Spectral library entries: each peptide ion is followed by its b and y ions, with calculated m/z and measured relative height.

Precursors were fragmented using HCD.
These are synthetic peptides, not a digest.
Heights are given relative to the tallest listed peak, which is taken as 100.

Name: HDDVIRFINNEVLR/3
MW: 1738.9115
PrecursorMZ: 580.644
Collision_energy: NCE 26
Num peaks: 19
175.119 6 y1
253.093 19 b2
368.120 6 b3
368.690 2 b6²⁺
387.271 3 y3
467.188 2 b4
498.767 6 b8²⁺
516.314 1 y4
555.788 3 b9²⁺
612.810 2 b10²⁺
630.357 1 y5
637.372 6 y10²⁺
677.331 11 b11²⁺
686.907 16 y11²⁺
726.865 7 b12²⁺
744.420 50 y12²⁺
783.407 5 b13²⁺
801.934 100 y13²⁺
1004.552 2 y8

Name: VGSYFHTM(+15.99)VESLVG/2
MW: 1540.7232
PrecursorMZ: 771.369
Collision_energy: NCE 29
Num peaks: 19
157.097 15 b2
175.108 78 y2
244.129 9 b3
288.192 5 y3
375.224 4 y4
407.193 4 b4
470.205 26 b8²⁺
519.739 32 b9²⁺
554.261 5 b5
584.261 62 b10²⁺
627.777 100 b11²⁺
684.319 11 b12²⁺
691.320 20 b6
792.367 15 b7
939.403 50 b8
1038.471 35 b9
1167.514 45 b10
1254.546 80 b11
1367.630 41 b12

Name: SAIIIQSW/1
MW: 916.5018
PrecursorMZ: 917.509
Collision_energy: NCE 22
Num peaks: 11
205.097 4 y1
272.160 25 b3
292.129 4 y2
385.245 100 b4
420.188 43 y3
498.329 85 b5
533.272 35 y4
626.387 60 b6
646.356 17 y5
713.419 74 b7
759.440 6 y6

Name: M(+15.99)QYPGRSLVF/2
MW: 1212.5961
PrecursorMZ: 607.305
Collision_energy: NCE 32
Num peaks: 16
166.086 13 y1
265.155 5 y2
276.101 33 b2
375.174 14 b6²⁺
388.227 2 y7²⁺
418.690 7 b7²⁺
439.165 27 b3
475.232 5 b8²⁺
524.766 1 b9²⁺
678.393 5 y6
775.446 100 y7
836.372 4 b7
938.509 35 y8
949.456 14 b8
1048.524 4 b9
1066.568 4 y9

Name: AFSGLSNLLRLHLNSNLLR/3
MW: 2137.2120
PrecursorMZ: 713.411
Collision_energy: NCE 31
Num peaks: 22
175.119 7 y1
219.113 16 b2
306.145 3 b3
363.166 3 b4
483.778 1 y8²⁺
530.301 2 b10²⁺
602.362 1 y5
618.370 4 y10²⁺
655.372 2 b12²⁺
674.912 6 y11²⁺
716.405 7 y6
731.454 6 y12²⁺
788.476 12 y13²⁺
829.489 7 y7
831.992 51 y14²⁺
888.534 11 y15²⁺
917.044 33 y16²⁺
960.560 100 y17²⁺
966.548 3 y8
1034.095 5 y18²⁺
1079.632 1 y9
1172.679 2 b11

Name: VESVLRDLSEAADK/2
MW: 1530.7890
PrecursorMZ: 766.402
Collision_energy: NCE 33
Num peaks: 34
147.113 75 y1
229.118 37 b2
262.140 100 y2
316.150 18 b3
333.177 48 y3
404.214 51 y4
415.219 4 b4
456.761 2 b8²⁺
500.277 4 b9²⁺
528.303 2 b5
533.257 10 y5
559.296 3 y10²⁺
564.798 9 b10²⁺
600.317 6 b11²⁺
608.830 4 y11²⁺
620.289 15 y6
652.346 51 y12²⁺
684.404 11 b6
693.349 3 b13²⁺
716.868 18 y13²⁺
733.373 11 y7
799.431 27 b7
848.400 8 y8
912.515 16 b8
999.547 16 b9
1004.501 5 y9
1117.585 10 y10
1128.589 61 b10
1199.627 39 b11
1216.653 4 y11
1270.664 45 b12
1303.685 14 y12
1385.691 59 b13
1432.728 3 y13

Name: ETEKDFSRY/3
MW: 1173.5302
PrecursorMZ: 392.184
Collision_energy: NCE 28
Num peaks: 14
182.081 4 y1
213.111 1 y3²⁺
231.098 2 b2
286.645 4 y4²⁺
338.182 13 y2
408.206 18 y6²⁺
425.214 100 y3
472.727 9 y7²⁺
488.235 2 b4
497.235 1 b8²⁺
523.251 9 y8²⁺
572.283 28 y4
687.310 31 y5
815.405 3 y6

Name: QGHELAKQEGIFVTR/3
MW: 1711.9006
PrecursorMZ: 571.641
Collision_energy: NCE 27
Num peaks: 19
175.119 20 y1
276.167 15 y2
323.146 5 b3
375.235 20 y3
382.706 5 b7²⁺
475.259 15 y8²⁺
511.257 20 b9²⁺
522.303 100 y4
539.306 25 y9²⁺
574.825 20 y10²⁺
596.309 15 b11²⁺
631.367 35 y11²⁺
635.388 25 y5
636.310 30 b6
692.409 95 y6
695.888 55 y12²⁺
764.405 40 b7
821.452 80 y7
949.510 25 y8

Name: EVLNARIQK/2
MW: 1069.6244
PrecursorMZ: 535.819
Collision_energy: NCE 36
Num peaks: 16
147.113 10 y1
229.118 34 b2
275.171 4 y2
342.195 5 b6²⁺
365.222 5 y6²⁺
388.255 2 y3
421.764 18 y7²⁺
471.298 2 y8²⁺
544.357 7 y4
615.394 29 y5
683.383 7 b6
729.437 79 y6
796.468 4 b7
842.521 100 y7
924.526 8 b8
941.589 2 y8

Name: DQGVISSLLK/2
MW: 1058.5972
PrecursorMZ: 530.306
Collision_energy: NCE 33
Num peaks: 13
147.113 20 y1
244.093 64 b2
260.197 14 y2
301.114 38 b3
330.718 1 y6²⁺
373.281 4 y3
400.183 8 b4
460.313 10 y4
513.267 2 b5
547.345 33 y5
660.429 78 y6
759.497 15 y7
816.519 100 y8

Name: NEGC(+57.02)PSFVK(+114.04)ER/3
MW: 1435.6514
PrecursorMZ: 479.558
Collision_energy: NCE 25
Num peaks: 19
175.119 5 y1
244.093 14 b2
273.653 5 y3²⁺
301.114 3 b3
304.162 15 y2
323.188 14 y4²⁺
396.722 8 y5²⁺
461.145 11 b4
488.764 100 y7²⁺
546.299 61 y3
568.779 11 y8²⁺
597.290 10 y9²⁺
645.230 4 b6
645.368 42 y4
661.812 4 y10²⁺
792.298 4 b7
792.436 21 y5
879.468 13 y6
976.521 31 y7